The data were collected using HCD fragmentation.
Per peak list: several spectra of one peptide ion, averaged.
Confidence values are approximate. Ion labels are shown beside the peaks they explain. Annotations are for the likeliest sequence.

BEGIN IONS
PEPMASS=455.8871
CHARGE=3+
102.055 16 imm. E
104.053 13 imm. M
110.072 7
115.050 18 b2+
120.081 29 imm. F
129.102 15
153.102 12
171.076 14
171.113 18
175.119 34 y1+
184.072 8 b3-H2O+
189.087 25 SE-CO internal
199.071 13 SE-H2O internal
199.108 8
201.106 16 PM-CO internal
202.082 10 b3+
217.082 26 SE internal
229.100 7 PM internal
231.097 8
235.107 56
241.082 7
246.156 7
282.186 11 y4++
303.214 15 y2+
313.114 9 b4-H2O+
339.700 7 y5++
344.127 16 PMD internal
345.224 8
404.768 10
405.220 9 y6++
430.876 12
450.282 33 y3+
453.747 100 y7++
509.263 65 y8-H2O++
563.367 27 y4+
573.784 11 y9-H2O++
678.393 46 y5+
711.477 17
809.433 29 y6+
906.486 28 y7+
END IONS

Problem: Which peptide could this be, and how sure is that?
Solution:
- GGSEEPMDLFKR: 99%

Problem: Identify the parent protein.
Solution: Oligopeptidase A (prlC, P27298), residues 650 to 661.

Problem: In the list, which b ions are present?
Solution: b2 and b3.